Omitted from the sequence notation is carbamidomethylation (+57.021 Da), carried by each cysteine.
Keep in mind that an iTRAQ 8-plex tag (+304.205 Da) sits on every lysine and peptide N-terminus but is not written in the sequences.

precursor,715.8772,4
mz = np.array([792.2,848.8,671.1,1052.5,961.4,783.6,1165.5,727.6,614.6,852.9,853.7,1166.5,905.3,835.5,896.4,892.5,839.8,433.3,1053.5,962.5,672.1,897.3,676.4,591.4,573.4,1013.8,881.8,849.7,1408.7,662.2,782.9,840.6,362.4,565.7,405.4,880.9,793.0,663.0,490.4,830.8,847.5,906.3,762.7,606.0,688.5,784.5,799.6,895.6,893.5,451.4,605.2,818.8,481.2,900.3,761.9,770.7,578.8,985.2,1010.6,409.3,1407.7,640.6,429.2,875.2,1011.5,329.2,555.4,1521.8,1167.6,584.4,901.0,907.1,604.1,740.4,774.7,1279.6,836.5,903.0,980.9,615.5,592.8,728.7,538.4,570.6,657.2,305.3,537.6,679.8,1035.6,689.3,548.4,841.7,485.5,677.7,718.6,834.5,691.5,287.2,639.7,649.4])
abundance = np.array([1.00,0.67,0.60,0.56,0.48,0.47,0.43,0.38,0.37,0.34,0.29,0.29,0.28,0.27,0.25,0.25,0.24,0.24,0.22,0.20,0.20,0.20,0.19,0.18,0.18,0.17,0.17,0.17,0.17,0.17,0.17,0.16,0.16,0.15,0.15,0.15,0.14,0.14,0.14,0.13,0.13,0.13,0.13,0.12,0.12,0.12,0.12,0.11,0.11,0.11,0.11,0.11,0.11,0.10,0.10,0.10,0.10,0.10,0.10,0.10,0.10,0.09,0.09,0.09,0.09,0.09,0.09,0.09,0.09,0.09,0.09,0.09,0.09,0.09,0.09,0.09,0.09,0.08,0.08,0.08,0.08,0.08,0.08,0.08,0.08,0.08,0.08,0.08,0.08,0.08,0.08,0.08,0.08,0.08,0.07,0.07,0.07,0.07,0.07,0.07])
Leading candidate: GAGTDEGCLIEILASRNPEEIRR
ID confidence: 99%
PTMs: only the fixed ones | Molecular formula: C112[13C]7H202N37[15N]O41S | Precursor mass error: -0.7 ppm | Share of listed intensity explained: 45% | Bond coverage: 14 of 22 | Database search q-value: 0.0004 | Source protein: Annexin A4 (Anxa4, P55260) | Protein positions: 101-123 | Measured neutral mass: 2859.480 Da | Residues whose order the peaks leave open: D5-E6, S15-E19, E20-R23
Annotated peaks:
y13^2: 792.2
y14^2: 848.8
y11^2: 671.1
b8: 1052.5
b9: 1165.5
y12^2: 727.6
y10^2: 614.6
b14^2: 852.9
b9 13C: 1166.5
y15^2: 905.3
b6: 835.5
b7: 892.5
b2: 433.3
b8 13C: 1053.5
b4: 591.4
y4: 573.4
y17^2: 1013.8
b1: 362.4
b3: 490.4
b7 13C: 893.5
y9^2: 578.8
y16^2: 985.2
b11: 1407.7
b6 13C: 836.5
y16^3: 657.2
y12^3: 485.5
y12-18^2: 718.6
y4^2: 287.2

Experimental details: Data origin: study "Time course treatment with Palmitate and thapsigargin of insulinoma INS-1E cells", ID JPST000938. The sample originates from Rattus rattus. The sample: material: INS-1E insulinoma cells; strain: INS-1E. The digest was prepared with trypsin. Instrument = LTQ Orbitrap Velos; fragmentation = CID. Fragment masses are of low resolution, good to about 0.5 m/z.